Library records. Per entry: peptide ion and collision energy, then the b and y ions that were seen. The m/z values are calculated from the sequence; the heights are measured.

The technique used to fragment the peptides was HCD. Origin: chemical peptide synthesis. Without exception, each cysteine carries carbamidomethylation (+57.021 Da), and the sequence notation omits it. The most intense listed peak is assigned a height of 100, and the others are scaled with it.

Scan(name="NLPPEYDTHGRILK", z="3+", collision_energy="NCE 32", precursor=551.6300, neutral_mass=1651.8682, peakList={147.113: (3, "y(1)"), 228.134: (9, "b(2)"), 260.197: (1, "y(2)"), 325.187: (2, "b(3)"), 412.759: (7, "y(7) 2+"), 529.382: (1, "y(4)"), 551.804: (6, "y(9) 2+"), 586.404: (4, "y(5)"), 616.325: (4, "y(10) 2+"), 664.852: (45, "y(11) 2+"), 713.378: (100, "y(12) 2+"), 723.462: (3, "y(6)"), 824.510: (5, "y(7)"), 939.537: (2, "y(8)"), 1102.600: (3, "y(9)"), 1231.643: (2, "y(10)"), 1328.696: (2, "y(11)")})

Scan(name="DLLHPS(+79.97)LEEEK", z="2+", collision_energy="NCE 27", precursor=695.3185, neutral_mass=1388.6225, peakList={147.113: (18, "y(1)"), 229.118: (28, "b(2)"), 276.155: (28, "y(2)"), 342.202: (7, "b(3)"), 405.198: (12, "y(3)"), 479.261: (100, "b(4)"), 524.721: (64, "y(8) 2+"), 534.241: (6, "y(4)"), 581.263: (16, "y(9) 2+"), 637.805: (31, "y(10) 2+"), 647.325: (16, "y(5)"), 911.376: (70, "y(7)"), 985.439: (11, "b(8)"), 1048.435: (25, "y(8)"), 1114.482: (26, "b(9)"), 1243.524: (18, "b(10)")})

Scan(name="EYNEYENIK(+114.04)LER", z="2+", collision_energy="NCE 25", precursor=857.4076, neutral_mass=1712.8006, peakList={175.119: (17, "y(1)"), 293.113: (12, "b(2)"), 304.162: (24, "y(2)"), 407.156: (28, "b(3)"), 417.246: (37, "y(3)"), 536.199: (26, "b(4)"), 659.383: (59, "y(4)"), 699.262: (12, "b(5)"), 711.355: (44, "y(10) 2+"), 772.468: (16, "y(5)"), 792.886: (12, "y(11) 2+"), 886.510: (62, "y(6)"), 1015.553: (93, "y(7)"), 1055.432: (14, "b(8)"), 1178.616: (100, "y(8)"), 1307.659: (40, "y(9)")})

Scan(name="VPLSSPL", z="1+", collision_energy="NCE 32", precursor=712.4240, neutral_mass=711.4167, peakList={197.128: (57, "b(2)"), 229.155: (100, "y(2)"), 310.213: (34, "b(3)"), 316.187: (23, "y(3)"), 397.245: (31, "b(4)"), 403.219: (6, "y(4)"), 484.277: (49, "b(5)"), 613.356: (39, "y(6)")})

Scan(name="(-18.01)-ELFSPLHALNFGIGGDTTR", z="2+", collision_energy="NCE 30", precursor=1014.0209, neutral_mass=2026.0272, peakList={175.119: (20, "y(1)"), 276.167: (8, "y(2)"), 372.192: (16, "b(3)"), 377.214: (82, "y(3)"), 459.224: (40, "b(4)"), 492.241: (5, "y(4)"), 549.263: (12, "y(5)"), 556.277: (16, "b(5)"), 606.284: (61, "y(6)"), 669.361: (14, "b(6)"), 679.844: (99, "y(13) 2+"), 719.368: (14, "y(7)"), 736.386: (5, "y(14) 2+"), 776.390: (64, "y(8)"), 784.913: (96, "y(15) 2+"), 806.420: (88, "b(7)"), 828.429: (32, "y(16) 2+"), 877.457: (61, "b(8)"), 901.963: (8, "y(17) 2+"), 923.458: (39, "y(9)"), 990.541: (37, "b(9)"), 1037.501: (69, "y(10)"), 1104.584: (19, "b(10)"), 1150.585: (72, "y(11)"), 1221.622: (100, "y(12)"), 1251.652: (13, "b(11)"), 1308.674: (6, "b(12)"), 1358.681: (47, "y(13)"), 1421.758: (10, "b(13)"), 1471.765: (7, "y(14)"), 1478.779: (2, "b(14)"), 1568.818: (13, "y(15)"), 1650.828: (9, "b(16)"), 1655.850: (1, "y(16)"), 1751.875: (1, "b(17)")})